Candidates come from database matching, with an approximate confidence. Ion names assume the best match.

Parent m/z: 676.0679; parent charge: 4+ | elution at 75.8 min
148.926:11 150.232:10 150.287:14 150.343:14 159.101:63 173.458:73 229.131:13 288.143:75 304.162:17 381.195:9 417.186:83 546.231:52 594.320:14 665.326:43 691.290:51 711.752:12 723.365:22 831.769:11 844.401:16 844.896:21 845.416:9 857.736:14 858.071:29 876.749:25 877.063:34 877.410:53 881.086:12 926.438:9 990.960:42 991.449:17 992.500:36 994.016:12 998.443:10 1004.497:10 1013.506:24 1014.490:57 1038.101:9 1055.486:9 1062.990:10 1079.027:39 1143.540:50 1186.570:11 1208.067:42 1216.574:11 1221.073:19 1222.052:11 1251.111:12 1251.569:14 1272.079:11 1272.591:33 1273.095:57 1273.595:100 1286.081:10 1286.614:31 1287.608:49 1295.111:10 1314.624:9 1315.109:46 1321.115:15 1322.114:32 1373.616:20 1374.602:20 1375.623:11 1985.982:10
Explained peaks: y(2) 304.162 | y(5) 691.290 | z(1) 159.101 | z(2) 288.143 | z(3) 417.186 | z(4) 546.231 | z(8) 991.449 | z(11)^2+ 665.326 | z(14)^2+ 844.401 | z(21)^2+ 1286.081 | z(21)^3+ 857.736 | z(22)^2+ 1314.624 | z(22)^3+ 876.749 | c(6) 594.320 | c(7) 723.365 | c(12) 1373.616 | c(18)^2+ 1014.490 | c(19)^2+ 1079.027 | c(20)^2+ 1143.540 | c(21)^2+ 1208.067 | c(22)^2+ 1272.591 | z(14)^2+ isotope 844.896 | z(21)^3+ isotope 858.071 | c(22)^2+ isotope 1273.095 | c(22)^2+ 2nd isotope 1273.595
Peptide: GGFTLTEEYDDKQPLTSKEEEER
Confidence: very high, 99%
Alternatives: none
Molecular formula: C115H177N29O46 | Cleavages seen: 12 of 22 | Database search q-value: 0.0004 | Protein's organism: Mus musculus | Stretches of unproven order: F3-T6, E8-Y9, D10-K12, Q13-L15, T16-K18

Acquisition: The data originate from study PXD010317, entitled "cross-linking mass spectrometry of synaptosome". The biological source of the sample is Mus musculus. Conditions of this sample: run type: fraction series; strain: C57BL/6; material: cerebellum; extract: synaptosome fraction; treatment: DSSO cross-linking; fraction: SCX fraction 17. Enzyme used for proteolysis: trypsin. MS instrument: LTQ Orbitrap Elite | fragmentation: ETD.